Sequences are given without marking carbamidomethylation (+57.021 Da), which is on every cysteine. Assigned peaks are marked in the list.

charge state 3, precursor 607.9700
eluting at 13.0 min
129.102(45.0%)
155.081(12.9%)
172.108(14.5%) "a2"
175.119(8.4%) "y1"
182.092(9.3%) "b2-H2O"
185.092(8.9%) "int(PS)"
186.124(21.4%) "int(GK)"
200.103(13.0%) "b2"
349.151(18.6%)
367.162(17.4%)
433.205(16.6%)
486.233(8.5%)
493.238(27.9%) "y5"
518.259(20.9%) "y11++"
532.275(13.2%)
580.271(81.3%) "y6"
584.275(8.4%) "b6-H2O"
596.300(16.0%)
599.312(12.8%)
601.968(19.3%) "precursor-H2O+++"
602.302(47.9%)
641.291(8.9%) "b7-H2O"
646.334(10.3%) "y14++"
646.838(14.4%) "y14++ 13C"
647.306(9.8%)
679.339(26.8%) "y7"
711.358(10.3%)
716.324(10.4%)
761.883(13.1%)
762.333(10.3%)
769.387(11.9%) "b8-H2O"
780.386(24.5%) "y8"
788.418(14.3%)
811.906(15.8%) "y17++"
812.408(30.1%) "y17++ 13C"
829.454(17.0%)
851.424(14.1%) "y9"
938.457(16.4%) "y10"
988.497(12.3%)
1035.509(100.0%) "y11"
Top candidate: QATTEAGKPSATVSGSSSR
Posterior probability: 99%
Mods: none | Precursor mass error: +1.0 ppm | Bond coverage: 10 of 18 | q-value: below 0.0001 | Source protein: DEAD/DEAH box helicase domain-containing protein (TGME49_309570, A0A125YHN4) | Position in protein: 50-68 | Residues the ladder does not order: Q1-A2, T3-E5, A6-K8, G15-S18

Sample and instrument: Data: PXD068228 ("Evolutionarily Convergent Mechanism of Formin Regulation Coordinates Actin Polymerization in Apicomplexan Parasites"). organism=Toxoplasma gondii ME49. The protease used was trypsin. Instrument | Orbitrap Eclipse.